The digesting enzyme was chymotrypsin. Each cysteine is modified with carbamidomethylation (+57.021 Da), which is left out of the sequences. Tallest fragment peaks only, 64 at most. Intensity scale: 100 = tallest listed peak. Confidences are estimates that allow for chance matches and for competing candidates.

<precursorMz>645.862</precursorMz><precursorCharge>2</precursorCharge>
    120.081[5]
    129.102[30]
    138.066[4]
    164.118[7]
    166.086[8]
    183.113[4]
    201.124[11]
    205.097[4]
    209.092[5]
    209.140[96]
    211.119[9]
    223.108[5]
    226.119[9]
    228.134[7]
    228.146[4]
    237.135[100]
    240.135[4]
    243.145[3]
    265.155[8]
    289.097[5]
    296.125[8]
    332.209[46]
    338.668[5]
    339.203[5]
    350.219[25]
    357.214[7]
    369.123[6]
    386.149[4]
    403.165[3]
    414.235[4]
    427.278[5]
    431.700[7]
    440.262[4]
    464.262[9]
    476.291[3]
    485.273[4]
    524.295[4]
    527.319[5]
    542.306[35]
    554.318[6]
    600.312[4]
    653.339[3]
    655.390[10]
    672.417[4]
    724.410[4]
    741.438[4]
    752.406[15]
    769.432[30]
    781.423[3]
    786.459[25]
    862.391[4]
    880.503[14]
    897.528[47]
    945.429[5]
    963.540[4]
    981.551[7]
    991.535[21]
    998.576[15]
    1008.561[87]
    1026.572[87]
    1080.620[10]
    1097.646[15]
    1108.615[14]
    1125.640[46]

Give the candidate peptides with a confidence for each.
ARAKDLNKEVF
ID confidence: 99%

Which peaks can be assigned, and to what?
120.081 -> immonium F; 166.086 -> y1; 211.119 -> b2-NH3; 228.134 -> internal LN; 228.146 -> b2; 243.145 -> internal NK; 265.155 -> y2; 357.214 -> internal KDL; 427.278 -> b4; 440.262 -> b8-H2O++; 485.273 -> internal LNKE; 524.295 -> b5-H2O; 542.306 -> b5; 554.318 -> b10-H2O++; 655.390 -> b6; 741.438 -> a7; 752.406 -> b7-NH3; 769.432 -> b7; 880.503 -> b8-NH3; 897.528 -> b8; 998.576 -> a9; 1008.561 -> b9-H2O; 1026.572 -> b9; 1097.646 -> a10; 1108.615 -> b10-NH3; 1125.640 -> b10